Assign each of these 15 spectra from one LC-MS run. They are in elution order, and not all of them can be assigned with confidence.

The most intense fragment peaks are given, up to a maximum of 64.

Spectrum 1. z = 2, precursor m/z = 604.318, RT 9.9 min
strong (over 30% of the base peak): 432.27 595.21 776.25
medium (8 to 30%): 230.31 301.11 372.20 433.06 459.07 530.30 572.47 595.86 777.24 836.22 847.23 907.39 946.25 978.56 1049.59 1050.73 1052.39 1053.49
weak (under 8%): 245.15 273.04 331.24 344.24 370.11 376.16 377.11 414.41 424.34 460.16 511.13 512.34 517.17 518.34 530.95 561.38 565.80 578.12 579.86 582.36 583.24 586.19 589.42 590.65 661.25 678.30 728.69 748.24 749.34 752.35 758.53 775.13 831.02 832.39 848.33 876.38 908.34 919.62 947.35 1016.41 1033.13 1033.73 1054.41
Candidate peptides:
#1 [TMT6plex]-AASAMDAVSR - almost certain
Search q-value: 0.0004
Stretches of unproven order: M5-D6, S9-R10
Peak labels: 273.04 a(1), 301.11 b(1), 372.20 b(2), 432.27 y(4), 459.07 b(3), 460.16 b(3) isotope, 512.34 b(4)-18, 530.30 b(4), 595.21 precursor-18(2+), 678.30 y(6), 748.24 a(6), 776.25 b(6), 777.24 b(6) isotope, 836.22 y(8), 847.23 b(7), 848.33 b(7) isotope, 907.39 y(9), 908.34 y(9) isotope, 946.25 b(8), 947.35 b(8) isotope

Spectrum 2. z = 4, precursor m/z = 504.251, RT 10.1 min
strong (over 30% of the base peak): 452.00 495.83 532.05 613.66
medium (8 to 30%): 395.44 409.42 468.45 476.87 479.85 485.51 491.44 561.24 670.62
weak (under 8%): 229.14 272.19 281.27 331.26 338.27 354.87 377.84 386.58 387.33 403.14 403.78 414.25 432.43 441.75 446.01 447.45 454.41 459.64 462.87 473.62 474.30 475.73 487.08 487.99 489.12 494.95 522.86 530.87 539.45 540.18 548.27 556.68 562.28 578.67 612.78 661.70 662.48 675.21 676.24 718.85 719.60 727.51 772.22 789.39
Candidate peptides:
#1 [TMT6plex]-TTENNYC[Carbamidomethyl]PHYEK[TMT6plex] - almost certain
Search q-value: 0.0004
Stretches of unproven order: T1-T2, P8-K12
Peak labels: 395.44 b(5)(2+), 409.42 y(7)(3+), 414.25 b(2)-18, 432.43 b(2), 452.00 y(5)(2+), 476.87 b(6)(2+), 485.51 y(9)(3+), 532.05 y(6)(2+), 561.24 b(3), 562.28 b(3) isotope, 613.66 y(7)(2+), 670.62 y(8)(2+), 675.21 b(4), 676.24 b(4) isotope, 727.51 y(9)(2+), 789.39 b(5)

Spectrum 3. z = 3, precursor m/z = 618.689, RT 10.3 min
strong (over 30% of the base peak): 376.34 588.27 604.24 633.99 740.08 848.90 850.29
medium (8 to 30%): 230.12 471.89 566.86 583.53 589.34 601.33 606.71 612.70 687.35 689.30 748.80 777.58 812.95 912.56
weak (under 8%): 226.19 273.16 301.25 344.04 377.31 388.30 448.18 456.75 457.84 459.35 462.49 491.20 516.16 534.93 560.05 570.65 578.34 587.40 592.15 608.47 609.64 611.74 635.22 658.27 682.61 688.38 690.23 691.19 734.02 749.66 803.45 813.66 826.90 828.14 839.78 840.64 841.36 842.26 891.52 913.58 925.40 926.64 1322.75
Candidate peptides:
#1 [TMT6plex]-ASAETPRPQPVDK[TMT6plex] - almost certain
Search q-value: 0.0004
Stretches of unproven order: P8-Q9, P10-V11
Peak labels: 230.12 b(3)(2+), 273.16 a(1), 301.25 b(1), 376.34 y(1), 377.31 y(1) isotope, 388.30 b(2), 456.75 y(6)(2+), 459.35 b(3), 471.89 b(7)(2+), 491.20 y(2), 534.93 y(7)(2+), 583.53 y(8)(2+), 588.27 b(4), 589.34 b(4) isotope, 612.70 precursor-18(3+), 633.99 y(9)(2+), 687.35 y(4), 688.38 y(4) isotope, 689.30 b(5), 690.23 b(5) isotope, 734.02 y(11)(2+), 740.08 b(12)(2+), 777.58 y(12)(2+), 912.56 y(6), 913.58 y(6) isotope, 925.40 b(7)-17

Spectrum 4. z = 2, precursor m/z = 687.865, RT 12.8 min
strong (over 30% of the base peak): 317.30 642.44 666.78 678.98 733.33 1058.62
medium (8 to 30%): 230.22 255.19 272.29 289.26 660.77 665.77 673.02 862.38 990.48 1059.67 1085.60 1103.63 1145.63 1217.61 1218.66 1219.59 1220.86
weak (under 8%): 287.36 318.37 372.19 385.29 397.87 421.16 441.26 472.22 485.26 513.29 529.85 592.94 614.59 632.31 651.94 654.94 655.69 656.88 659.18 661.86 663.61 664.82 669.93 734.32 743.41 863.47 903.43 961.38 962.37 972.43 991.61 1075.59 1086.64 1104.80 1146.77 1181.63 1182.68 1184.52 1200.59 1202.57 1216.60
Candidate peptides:
#1 [TMT6plex]-SPVETC[Carbamidomethyl]SIPR - almost certain
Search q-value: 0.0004
Stretches of unproven order: P2-V3
Peak labels: 255.19 y(2)-17, 272.29 y(2), 289.26 a(1), 317.30 b(1), 385.29 y(3), 485.26 a(3), 513.29 b(3), 529.85 y(9)(2+), 632.31 y(5), 642.44 b(4), 678.98 precursor-18(2+), 733.33 y(6), 734.32 y(6) isotope, 743.41 b(5), 862.38 y(7), 863.47 y(7) isotope, 903.43 b(6), 972.43 b(7)-18, 990.48 b(7), 991.61 b(7) isotope, 1058.62 y(9), 1059.67 y(9) isotope, 1075.59 a(8), 1085.60 b(8)-18, 1086.64 b(8)-18 isotope, 1103.63 b(8), 1104.80 b(8) isotope, 1182.68 b(9)-18, 1200.59 b(9)

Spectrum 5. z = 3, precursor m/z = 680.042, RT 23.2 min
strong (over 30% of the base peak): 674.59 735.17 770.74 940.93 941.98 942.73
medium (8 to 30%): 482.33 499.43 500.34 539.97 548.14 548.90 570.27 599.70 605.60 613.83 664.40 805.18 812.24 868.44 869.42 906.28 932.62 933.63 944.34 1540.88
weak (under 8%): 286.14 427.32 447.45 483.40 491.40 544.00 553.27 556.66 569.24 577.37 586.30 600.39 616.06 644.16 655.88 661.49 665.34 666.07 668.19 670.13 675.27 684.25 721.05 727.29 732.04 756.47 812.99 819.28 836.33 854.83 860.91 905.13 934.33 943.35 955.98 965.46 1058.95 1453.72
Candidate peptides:
#1 [TMT6plex]-AERPGLQNMELAPVQR - almost certain
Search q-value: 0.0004
Stretches of unproven order: P4-L6, E10-L11, P13-V14
Peak labels: 427.32 b(6)(2+), 482.33 y(4)-17 or b(7)-18(2+), 491.40 b(7)(2+), 499.43 y(4), 548.14 b(8)(2+), 553.27 y(5)-17, 569.24 b(3)-17, 570.27 y(5), 586.30 b(3), 605.60 b(9)-17(2+), 613.83 b(9)(2+), 735.17 b(11)(2+), 770.74 b(12)(2+), 805.18 y(14)(2+), 812.24 y(7), 868.44 b(14)(2+), 869.42 y(15)(2+), 932.62 b(15)(2+), 943.35 y(8)

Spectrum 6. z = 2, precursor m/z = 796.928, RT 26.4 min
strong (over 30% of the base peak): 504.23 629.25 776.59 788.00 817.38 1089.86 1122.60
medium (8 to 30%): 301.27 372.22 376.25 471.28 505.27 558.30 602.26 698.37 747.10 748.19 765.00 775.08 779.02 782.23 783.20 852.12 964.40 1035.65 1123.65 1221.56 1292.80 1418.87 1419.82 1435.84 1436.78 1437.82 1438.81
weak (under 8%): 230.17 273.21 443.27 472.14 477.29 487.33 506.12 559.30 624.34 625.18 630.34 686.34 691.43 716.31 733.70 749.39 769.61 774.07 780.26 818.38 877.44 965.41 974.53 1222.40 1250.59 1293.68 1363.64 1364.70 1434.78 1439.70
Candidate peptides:
#1 [TMT6plex]-AAVSAFPTDSLER - almost certain
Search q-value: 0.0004
Stretches of unproven order: P7-T8, S10-E12
Peak labels: 273.21 a(1), 301.27 b(1), 372.22 b(2), 443.27 a(3), 471.28 b(3), 472.14 b(3) isotope, 487.33 y(4)-17, 504.23 y(4), 505.27 y(4) isotope, 558.30 b(4), 559.30 b(4) isotope, 602.26 y(5)-17 or y(11)-18(2+), 629.25 b(5), 630.34 b(5) isotope, 776.59 b(6), 788.00 precursor-18(2+), 817.38 y(7), 818.38 y(7) isotope, 964.40 y(8), 965.41 y(8) isotope, 974.53 b(8), 1035.65 y(9), 1122.60 y(10), 1123.65 y(10) isotope, 1221.56 y(11), 1222.40 y(11) isotope, 1292.80 y(12), 1293.68 y(12) isotope, 1418.87 b(12), 1419.82 b(12) isotope

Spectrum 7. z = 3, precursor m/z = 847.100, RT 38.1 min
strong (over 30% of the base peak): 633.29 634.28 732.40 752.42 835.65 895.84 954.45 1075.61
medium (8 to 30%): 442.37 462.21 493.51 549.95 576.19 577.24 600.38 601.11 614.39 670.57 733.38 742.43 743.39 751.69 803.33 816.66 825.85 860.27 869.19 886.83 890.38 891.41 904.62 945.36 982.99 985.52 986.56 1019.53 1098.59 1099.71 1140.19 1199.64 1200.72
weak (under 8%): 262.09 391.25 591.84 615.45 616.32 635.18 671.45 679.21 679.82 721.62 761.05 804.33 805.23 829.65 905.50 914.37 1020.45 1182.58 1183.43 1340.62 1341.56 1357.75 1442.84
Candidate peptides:
#1 [TMT6plex]-GM[Oxidation]TLLM[Oxidation]MGSADALPEEPSAK[TMT6plex] - about even
#2 [TMT6plex]-GM[Oxidation]TLLMM[Oxidation]GSADALPEEPSAK[TMT6plex] - less likely
#3 [TMT6plex]-GMTLLM[Oxidation]M[Oxidation]GSADALPEEPSAK[TMT6plex] - less likely
Peak labels for the first candidate: 614.39 y(4)-17, 679.21 y(11)(2+), 816.66 y(14)(2+), 825.85 b(14)(2+)

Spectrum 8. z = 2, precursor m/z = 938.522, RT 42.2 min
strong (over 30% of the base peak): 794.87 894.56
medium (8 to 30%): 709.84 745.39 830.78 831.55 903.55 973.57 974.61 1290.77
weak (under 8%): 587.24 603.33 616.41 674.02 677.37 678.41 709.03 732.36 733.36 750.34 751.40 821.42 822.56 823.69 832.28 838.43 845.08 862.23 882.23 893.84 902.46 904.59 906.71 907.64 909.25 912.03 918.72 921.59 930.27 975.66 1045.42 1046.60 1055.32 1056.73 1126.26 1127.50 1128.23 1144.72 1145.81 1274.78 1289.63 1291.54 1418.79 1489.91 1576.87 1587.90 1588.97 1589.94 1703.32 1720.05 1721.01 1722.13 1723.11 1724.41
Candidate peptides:
#1 [TMT6plex]-ASSQEVAAPELLYLR - almost certain
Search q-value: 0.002
Stretches of unproven order: A1-S2, S3-Q4, P9-E10, L11-Y13, L14-R15
Peak labels: 603.33 b(4), 677.37 y(5), 678.41 y(5) isotope, 732.36 b(5), 745.39 y(13)(2+), 831.55 b(6), 902.46 b(7), 903.55 y(7), 904.59 y(7) isotope, 973.57 b(8), 974.61 y(8), 975.66 y(8) isotope, 1144.72 y(10), 1588.97 b(13), 1589.94 b(13) isotope

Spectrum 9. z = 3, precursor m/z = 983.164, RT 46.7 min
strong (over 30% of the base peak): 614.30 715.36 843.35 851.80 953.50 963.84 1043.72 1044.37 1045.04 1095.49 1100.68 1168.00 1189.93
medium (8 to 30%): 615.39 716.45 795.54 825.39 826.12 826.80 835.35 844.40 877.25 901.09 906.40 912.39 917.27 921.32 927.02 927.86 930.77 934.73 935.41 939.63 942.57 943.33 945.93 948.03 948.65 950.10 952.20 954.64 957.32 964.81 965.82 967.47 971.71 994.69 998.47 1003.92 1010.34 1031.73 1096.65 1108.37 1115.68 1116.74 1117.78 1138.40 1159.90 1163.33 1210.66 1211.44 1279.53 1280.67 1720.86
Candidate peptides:
#1 [TMT6plex]-DQVSC[Carbamidomethyl]EFPSPETIQGTVQTPVTAAR - highly likely
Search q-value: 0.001
Stretches of unproven order: D1-F7, P8-S9, P10-Q14, P20-R25
Peak labels: 614.30 y(6), 615.39 y(6) isotope, 715.36 y(7), 716.45 y(7) isotope, 825.39 y(8)-18, 835.35 y(16)(2+), 843.35 y(8), 844.40 y(8) isotope, 927.02 y(18)(2+), 942.57 y(9), 1003.92 b(16)(2+), 1043.72 y(10), 1095.49 b(7), 1096.65 b(7) isotope, 1100.68 y(11), 1168.00 b(19)(2+), 1279.53 b(9)

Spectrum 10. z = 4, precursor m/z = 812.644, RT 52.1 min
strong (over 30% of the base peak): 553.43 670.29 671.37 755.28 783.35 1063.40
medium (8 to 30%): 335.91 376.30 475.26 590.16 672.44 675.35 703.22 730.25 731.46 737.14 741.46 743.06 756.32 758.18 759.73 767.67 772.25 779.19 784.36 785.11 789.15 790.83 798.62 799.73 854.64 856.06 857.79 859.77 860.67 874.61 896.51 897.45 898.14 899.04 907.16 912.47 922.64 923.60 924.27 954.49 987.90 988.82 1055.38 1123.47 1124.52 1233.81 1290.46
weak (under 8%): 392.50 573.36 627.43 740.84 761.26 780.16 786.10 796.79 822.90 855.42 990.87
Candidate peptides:
#1 [TMT6plex]-C[Carbamidomethyl]YDSPPSSPEMNNSSINNQLLPVDAIR - highly likely
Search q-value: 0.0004
Stretches of unproven order: C1-D3, P5-S8, P9-M11, N12-N17, N18-Q19, V23-R27
Peak labels: 335.91 y(6)(2+), 392.50 y(7)(2+), 573.36 y(5), 670.29 y(6), 671.37 y(6) isotope, 740.84 b(11)(2+), 755.28 b(4), 756.32 b(4) isotope, 783.35 y(7), 784.36 y(7) isotope, 896.51 y(8), 897.45 y(8) isotope, 1055.38 b(17)(2+), 1063.40 y(19)(2+), 1123.47 b(8), 1124.52 b(8) isotope, 1290.46 y(24)(2+)

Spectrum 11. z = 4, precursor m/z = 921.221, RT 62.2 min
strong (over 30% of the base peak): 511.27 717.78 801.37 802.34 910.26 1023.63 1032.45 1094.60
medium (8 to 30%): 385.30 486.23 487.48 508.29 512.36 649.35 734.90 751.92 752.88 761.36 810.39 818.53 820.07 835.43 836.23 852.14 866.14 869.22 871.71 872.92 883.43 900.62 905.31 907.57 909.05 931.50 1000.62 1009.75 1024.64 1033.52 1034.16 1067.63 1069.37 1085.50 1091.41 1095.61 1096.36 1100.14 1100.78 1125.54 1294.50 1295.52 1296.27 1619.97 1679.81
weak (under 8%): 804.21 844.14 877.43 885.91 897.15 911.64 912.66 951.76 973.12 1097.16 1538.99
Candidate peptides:
#1 [TMT6plex]-APLPPPEYPNQSVPETTPLNQDTMGEYTPLR - highly likely
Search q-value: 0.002
Stretches of unproven order: A1-L3, P9-Q11, S12-V13, P14-D22, T23-M24, G25-E26, P29-R31
Peak labels: 385.30 y(3), 486.23 y(4), 511.27 b(3), 649.35 y(5), 761.36 y(6)-17, 802.34 b(6), 835.43 y(7), 931.50 b(7), 1032.45 y(18)(2+), 1067.63 y(9), 1094.60 b(8), 1095.61 b(8) isotope, 1125.54 y(20)(2+), 1294.50 y(23)(2+), 1619.97 b(13)

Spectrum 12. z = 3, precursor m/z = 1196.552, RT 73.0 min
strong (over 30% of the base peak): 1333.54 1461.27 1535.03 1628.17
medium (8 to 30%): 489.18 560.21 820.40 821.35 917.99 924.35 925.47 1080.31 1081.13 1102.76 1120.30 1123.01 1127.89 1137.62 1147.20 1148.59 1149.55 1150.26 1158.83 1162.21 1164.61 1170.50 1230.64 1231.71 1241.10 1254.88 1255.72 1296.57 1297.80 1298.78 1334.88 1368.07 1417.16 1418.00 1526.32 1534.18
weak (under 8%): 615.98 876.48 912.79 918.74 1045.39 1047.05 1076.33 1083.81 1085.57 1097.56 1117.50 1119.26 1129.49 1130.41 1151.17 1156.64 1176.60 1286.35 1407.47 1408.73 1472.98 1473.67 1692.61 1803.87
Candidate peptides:
#1 [TMT6plex]-C[Carbamidomethyl]VAPYPSLLSSEDNADDEVDTRPASFWETS - highly likely
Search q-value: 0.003
Stretches of unproven order: C1-V2, P4-Y5, P6-L8, S10-V19, D20-T21, P23-A24, S25-F26, W27-S30
Peak labels: 489.18 b(2), 560.21 b(3), 820.40 b(5), 821.35 b(5) isotope, 924.35 y(8), 925.47 y(8) isotope, 1117.50 b(8), 1137.62 b(19)-18(2+), 1170.50 y(21)-18(2+), 1230.64 b(9), 1254.88 b(21)(2+), 1296.57 y(11), 1417.16 b(24)(2+), 1534.18 b(26)(2+)

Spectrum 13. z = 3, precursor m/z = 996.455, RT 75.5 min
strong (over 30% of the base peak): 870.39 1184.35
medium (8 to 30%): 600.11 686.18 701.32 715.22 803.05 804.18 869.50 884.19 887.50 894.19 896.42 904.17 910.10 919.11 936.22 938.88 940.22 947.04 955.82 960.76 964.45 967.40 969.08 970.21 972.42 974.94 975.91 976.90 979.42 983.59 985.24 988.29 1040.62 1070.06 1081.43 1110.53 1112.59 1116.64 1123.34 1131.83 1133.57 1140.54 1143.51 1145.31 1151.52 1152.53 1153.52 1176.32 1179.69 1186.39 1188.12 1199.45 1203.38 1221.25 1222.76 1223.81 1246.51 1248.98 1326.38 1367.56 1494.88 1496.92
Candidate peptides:
#1 [TMT6plex]-C[Carbamidomethyl]IGDESFALGSQNEVYC[Carbamidomethyl]LDDFYR - highly likely
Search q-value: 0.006
Stretches of unproven order: C1-A8, G10-Q12, N13-E14, C17-L18, D20-R23
Peak labels: 600.11 y(4), 715.22 y(5), 869.50 b(14)(2+), 919.11 b(15)(2+), 940.22 y(15)(2+), 988.29 y(7), 1151.52 y(8), 1222.76 b(9), 1494.88 b(12)

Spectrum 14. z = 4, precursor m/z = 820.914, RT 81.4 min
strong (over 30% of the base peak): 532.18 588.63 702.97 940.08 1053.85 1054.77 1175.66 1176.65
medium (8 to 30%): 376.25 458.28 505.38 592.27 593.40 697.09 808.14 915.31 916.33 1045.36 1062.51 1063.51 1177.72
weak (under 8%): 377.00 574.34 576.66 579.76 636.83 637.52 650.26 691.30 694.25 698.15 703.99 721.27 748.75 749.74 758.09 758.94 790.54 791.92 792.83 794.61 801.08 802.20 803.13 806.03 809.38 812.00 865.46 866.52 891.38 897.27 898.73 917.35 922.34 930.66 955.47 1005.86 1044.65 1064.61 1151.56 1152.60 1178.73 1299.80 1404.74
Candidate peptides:
#1 [TMT6plex]-ELENAEFIPMPDSPSPLSAAFSESEK[TMT6plex] - highly likely
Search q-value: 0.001
Stretches of unproven order: E1-E6, P9-A20, F21-S22
Peak labels: 376.25 y(1), 458.28 b(6)(2+), 505.38 y(2), 574.34 y(3)-18, 588.63 b(8)(2+), 592.27 y(3), 593.40 y(3) isotope, 721.27 y(4), 808.14 y(5) or b(12)(2+), 915.31 b(6), 916.33 b(6) isotope, 955.47 y(6), 1045.36 b(7)-17 or y(18)-17(2+), 1053.85 y(18)(2+), 1062.51 b(7), 1063.51 b(7) isotope, 1175.66 b(8)

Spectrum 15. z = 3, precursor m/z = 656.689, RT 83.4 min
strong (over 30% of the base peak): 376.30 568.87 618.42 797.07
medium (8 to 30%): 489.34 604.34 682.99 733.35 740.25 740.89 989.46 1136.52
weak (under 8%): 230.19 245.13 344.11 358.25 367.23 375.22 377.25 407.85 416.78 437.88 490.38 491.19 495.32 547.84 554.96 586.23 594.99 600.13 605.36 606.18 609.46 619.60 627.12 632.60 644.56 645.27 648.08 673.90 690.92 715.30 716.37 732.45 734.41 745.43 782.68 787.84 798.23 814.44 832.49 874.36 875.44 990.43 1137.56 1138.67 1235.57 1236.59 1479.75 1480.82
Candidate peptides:
#1 [TMT6plex]-LC[Carbamidomethyl]ELEDFVEDLK[TMT6plex] - almost certain
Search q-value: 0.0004
Stretches of unproven order: L1-L4
Peak labels: 376.30 y(1), 377.25 y(1) isotope, 489.34 y(2), 495.32 b(6)(2+), 568.87 b(7)(2+), 604.34 y(3), 605.36 y(3) isotope, 609.46 b(8)-18(2+), 618.42 b(8)(2+), 682.99 b(9)(2+), 715.30 y(4)-18, 716.37 y(4)-18 isotope, 733.35 y(4) or y(10)(2+), 740.25 b(10)(2+), 745.43 b(4), 797.07 b(11)(2+), 832.49 y(5), 874.36 b(5), 875.44 b(5) isotope, 989.46 b(6), 990.43 b(6) isotope, 1136.52 b(7), 1137.56 b(7) isotope, 1235.57 b(8), 1236.59 b(8) isotope, 1479.75 b(10), 1480.82 b(10) isotope

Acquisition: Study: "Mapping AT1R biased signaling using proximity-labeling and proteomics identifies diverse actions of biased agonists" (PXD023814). The sample material stems from Homo sapiens. Digested with trypsin. How were the ions fragmented? By CID. Low-resolution MS/MS; allow 0.5 m/z on fragment masses.